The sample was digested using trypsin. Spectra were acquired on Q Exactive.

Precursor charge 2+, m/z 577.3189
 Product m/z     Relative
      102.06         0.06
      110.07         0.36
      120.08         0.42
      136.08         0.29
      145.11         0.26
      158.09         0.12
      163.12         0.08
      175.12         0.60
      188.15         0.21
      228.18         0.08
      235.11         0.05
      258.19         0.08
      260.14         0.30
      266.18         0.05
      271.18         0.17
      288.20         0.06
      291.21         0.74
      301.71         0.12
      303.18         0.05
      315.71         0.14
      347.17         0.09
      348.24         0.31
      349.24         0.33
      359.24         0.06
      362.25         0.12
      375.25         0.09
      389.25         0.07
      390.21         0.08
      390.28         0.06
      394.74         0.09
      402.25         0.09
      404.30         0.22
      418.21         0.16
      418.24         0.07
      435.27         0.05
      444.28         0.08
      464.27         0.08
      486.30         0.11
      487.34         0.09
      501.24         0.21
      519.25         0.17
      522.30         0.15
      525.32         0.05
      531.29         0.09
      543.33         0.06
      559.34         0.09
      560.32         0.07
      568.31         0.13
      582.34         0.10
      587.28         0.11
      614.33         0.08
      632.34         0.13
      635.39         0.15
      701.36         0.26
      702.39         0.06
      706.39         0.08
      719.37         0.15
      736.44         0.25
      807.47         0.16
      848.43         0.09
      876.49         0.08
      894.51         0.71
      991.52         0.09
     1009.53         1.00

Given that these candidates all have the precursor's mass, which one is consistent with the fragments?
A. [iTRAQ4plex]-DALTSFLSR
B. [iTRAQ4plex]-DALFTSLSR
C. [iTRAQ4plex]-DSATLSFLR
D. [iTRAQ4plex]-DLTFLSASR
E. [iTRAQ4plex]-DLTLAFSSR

Answer: C

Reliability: 99%
Explained peaks:
120.08	F immonium
145.11	cleaved tag
158.09	y1-NH3
175.12	y1
235.11	SF internal
260.14	b1
271.18	y2-NH3
288.20	y2
347.17	b2
390.21	a3
418.21	b3
418.24	y3-NH3
435.27	y3
501.24	b4-H2O
519.25	b4
522.30	y4
568.31	parent-H2O²⁺
614.33	b5-H2O
632.34	b5
635.39	y5
701.36	b6-H2O
719.37	b6
736.44	y6
807.47	y7
848.43	b7-H2O
876.49	y8-H2O
894.51	y8